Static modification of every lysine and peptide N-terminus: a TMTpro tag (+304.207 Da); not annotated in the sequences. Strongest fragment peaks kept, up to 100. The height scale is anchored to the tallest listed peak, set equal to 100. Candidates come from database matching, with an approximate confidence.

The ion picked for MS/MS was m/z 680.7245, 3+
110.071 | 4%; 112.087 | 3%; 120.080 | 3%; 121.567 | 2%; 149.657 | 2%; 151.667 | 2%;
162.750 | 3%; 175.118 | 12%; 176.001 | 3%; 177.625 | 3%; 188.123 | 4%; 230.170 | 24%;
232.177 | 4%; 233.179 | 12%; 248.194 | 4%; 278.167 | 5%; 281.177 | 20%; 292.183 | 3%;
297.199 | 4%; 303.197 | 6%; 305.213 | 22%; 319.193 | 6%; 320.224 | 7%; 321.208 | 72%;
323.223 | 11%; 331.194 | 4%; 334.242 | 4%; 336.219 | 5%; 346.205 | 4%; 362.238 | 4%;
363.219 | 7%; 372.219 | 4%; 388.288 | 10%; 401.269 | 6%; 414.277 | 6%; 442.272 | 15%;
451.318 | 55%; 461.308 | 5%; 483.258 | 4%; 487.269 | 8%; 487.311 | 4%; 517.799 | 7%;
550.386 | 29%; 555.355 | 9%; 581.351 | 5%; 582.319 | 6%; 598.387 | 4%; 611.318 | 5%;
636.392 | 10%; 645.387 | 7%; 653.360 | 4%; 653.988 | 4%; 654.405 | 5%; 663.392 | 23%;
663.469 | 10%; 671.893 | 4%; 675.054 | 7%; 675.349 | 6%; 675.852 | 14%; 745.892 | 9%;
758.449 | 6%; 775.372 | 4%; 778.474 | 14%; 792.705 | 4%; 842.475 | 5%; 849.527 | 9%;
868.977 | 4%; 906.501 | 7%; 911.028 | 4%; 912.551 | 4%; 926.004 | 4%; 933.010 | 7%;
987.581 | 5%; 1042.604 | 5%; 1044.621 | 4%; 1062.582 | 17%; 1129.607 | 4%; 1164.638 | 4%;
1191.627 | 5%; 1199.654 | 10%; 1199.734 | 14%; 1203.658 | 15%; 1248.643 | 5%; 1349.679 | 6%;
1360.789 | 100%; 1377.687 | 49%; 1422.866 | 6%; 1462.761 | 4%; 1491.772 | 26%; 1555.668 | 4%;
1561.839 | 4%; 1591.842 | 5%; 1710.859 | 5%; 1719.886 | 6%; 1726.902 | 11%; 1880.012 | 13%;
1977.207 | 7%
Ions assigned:
  451.32 y(1)
  1377.69 b(10)
  550.39 y(2)
  305.21 tag ion
  1062.58 b(7)
  663.47 y(3)
  745.89 b(11)^2
  849.53 y(5)
  758.45 b(4)-17
  1248.64 b(9)
  1191.63 b(8)
  1561.84 y(12)-18
  1164.64 y(8)
  112.09 R-17 immonium
Assignment: RNSLTGEEGELVK
Chance of being right: 99%
Elemental formula: C75[13C]14H152N20[15N]4O29 | Theoretical neutral mass: 2039.1508 Da | Error: +0.4 ppm | Intensity explained: 24% | Bond coverage: 7 of 12 | From protein: Sphingosine-1-phosphate phosphatase 1 (Sgpp1, Q9JI99) | Residues: 99-111 | Protein's organism: Mus musculus | Measured neutral mass: 2039.152 Da | Residues the ladder does not order: R1-T5, G6-E7

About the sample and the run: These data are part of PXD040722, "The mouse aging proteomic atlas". In terms of species, the sample is from Mus musculus. Cleaved with trypsin. Data were collected on Orbitrap Fusion Lumos.